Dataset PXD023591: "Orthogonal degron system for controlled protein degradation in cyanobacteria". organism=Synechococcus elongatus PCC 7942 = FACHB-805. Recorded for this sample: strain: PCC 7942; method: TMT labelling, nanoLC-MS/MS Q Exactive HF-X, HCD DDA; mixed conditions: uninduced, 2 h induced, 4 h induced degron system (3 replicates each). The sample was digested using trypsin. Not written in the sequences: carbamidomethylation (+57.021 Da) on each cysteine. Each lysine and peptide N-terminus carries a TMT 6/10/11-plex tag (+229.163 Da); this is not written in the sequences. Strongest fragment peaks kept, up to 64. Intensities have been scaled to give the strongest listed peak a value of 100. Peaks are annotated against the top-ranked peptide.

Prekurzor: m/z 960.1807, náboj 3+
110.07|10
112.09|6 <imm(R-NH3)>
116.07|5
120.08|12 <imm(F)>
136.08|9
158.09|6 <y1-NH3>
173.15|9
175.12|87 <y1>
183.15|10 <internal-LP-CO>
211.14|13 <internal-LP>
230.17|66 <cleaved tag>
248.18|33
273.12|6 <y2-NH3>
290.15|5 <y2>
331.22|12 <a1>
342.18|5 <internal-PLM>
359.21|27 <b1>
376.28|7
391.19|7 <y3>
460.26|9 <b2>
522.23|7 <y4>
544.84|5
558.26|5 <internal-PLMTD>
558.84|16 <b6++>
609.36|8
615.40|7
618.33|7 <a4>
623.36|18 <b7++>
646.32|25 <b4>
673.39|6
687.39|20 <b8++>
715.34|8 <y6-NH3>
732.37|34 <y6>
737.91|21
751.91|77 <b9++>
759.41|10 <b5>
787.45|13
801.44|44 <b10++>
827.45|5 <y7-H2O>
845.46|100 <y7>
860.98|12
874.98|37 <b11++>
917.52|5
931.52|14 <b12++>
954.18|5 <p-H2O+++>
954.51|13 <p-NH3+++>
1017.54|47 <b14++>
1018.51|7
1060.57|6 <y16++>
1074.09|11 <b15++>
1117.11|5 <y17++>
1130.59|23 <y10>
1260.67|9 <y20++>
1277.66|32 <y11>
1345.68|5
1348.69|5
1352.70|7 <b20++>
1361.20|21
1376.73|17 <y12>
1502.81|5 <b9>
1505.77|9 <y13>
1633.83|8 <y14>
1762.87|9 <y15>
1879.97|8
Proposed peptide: ETGEIKEQEVFIGDLPLMTDR [confident, 99%]
PTMs: only the fixed ones
Molecular formula: C121[13C]8H210N28[15N]2O41S
Precursor mass error: +0.1 ppm
Share of listed intensity explained: 82%
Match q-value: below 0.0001
Measured neutral mass: 2877.520 Da
Residues whose order the peaks leave open: G3-E4, G13-D14, P16-L17